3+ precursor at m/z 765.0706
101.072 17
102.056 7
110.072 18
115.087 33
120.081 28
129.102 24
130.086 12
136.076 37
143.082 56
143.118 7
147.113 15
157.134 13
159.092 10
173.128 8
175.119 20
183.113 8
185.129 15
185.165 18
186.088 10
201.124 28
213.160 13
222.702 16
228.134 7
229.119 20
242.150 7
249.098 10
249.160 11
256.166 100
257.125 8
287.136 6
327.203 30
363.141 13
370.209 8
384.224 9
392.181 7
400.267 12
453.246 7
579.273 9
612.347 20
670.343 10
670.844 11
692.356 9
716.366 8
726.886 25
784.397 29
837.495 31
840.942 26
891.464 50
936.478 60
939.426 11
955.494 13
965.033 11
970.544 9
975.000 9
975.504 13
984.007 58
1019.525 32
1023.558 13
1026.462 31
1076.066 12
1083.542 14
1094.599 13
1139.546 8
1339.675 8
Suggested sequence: (carb)-VLAGQTLDINMAGEPKPDRPK
Reliability: 0.99
Also possible: none found
Elemental formula: C98H165N29O32S
Monoisotopic mass: 2292.1896 Da
Mass error: +0.2 ppm
Matched intensity: 67%
Bonds covered: 15 of 20
From protein: RNA-binding protein Raly (RALY, Q9UKM9)
Protein positions: 79-99
Species: Homo sapiens
Marked peaks: 101.072 (imm Q); 102.056 (imm E); 115.087 (a1); 129.102 (y1-H2O); 130.086 (y1-NH3); 143.082 (b1); 147.113 (y1); 157.134 (internal LA-CO); 185.129 (internal LA); 186.088 (internal GQ); 201.124 (internal LD-CO); 228.134 (internal IN); 229.119 (internal LD); 242.150 (internal LAG); 256.166 (b2); 257.125 (internal AGQ); 287.136 (internal GQT); 327.203 (b3); 370.209 (internal LAGQ); 384.224 (b4); 400.267 (y3); 612.347 (y5); 670.343 (y12++); 670.844 (y12++ isotope); 726.886 (y13++); 784.397 (y14++); 837.495 (y7); 840.942 (y15++); 891.464 (y16++); 955.494 (y17++); 975.000 (y18-H2O++); 975.504 (y18-H2O++ isotope); 984.007 (y18++); 1019.525 (y19++); 1023.558 (y9); 1076.066 (y20++); 1094.599 (y10); 1339.675 (y12)

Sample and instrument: Sample origin: Homo sapiens. Recorded for this sample: material: kidney tissue; method: LC-MS/MS, Q Exactive HF. Enzyme used for proteolysis: trypsin. Tandem mass spectra were obtained by HCD.